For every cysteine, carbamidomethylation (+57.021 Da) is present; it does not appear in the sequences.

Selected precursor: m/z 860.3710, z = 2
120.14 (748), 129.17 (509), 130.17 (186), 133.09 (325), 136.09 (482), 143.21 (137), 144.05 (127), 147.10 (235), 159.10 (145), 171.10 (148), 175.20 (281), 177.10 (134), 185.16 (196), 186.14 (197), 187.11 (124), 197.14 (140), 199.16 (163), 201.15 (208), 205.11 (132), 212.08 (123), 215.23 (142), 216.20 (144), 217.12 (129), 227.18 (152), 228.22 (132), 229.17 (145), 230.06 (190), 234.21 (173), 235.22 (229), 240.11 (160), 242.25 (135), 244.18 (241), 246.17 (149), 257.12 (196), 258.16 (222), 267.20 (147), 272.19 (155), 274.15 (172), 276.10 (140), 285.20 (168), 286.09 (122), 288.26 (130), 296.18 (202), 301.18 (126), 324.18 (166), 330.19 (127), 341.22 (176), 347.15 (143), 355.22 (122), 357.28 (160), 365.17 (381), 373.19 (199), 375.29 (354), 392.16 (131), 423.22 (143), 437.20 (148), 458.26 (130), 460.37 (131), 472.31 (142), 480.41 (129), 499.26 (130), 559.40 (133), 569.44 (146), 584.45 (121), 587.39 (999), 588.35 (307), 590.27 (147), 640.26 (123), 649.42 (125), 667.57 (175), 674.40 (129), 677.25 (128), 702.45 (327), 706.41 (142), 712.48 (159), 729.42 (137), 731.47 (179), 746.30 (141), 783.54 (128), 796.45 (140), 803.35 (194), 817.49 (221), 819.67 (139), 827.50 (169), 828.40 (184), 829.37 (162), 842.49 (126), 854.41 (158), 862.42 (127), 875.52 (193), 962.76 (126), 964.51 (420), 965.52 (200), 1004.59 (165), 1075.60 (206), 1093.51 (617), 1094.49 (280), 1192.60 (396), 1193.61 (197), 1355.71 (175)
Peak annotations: 175.20 is y1 | 288.26 is y2 | 375.29 is y3 | 587.39 is y5 | 702.45 is y6 | 817.49 is y7 | 964.51 is y8 | 1093.51 is y9 | 1192.60 is y10 | 1355.71 is y11 | 205.11 is b2 | 365.17 is b3 | 357.28 is y3-H2O | 472.31 is y4-H2O | 347.15 is b3-H2O | 177.10 is a2 | 120.14 is F immonium | 136.09 is Y immonium | 588.35 is y5 13C | 965.52 is y8 13C | 1094.49 is y9 13C | 1193.61 is y10 13C
Hits: {"GFCYVEFDDPDSLR": "very strong, 99%"}
Calculated mass: 1718.7246 Da
Precursor mass error: +1.6 ppm
Backbone bonds with an ion: 11 of 13
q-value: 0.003
Neutral mass: 1718.727 Da
Residues whose order the peaks leave open: G1-F2, P10-D11

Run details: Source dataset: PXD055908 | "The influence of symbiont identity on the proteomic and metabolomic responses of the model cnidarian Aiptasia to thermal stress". Source organism: Exaiptasia diaphana. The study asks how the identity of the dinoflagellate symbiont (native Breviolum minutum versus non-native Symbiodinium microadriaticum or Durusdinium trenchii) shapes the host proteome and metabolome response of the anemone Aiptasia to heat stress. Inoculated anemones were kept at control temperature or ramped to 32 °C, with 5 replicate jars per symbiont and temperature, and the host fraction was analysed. Experimental condition: material: host tissue fraction (symbionts removed). Peptides were produced with trypsin as the protease. Precursors were fragmented using HCD; instrument: Orbitrap Fusion Lumos. Low-resolution MS/MS; allow 0.5 m/z on fragment masses.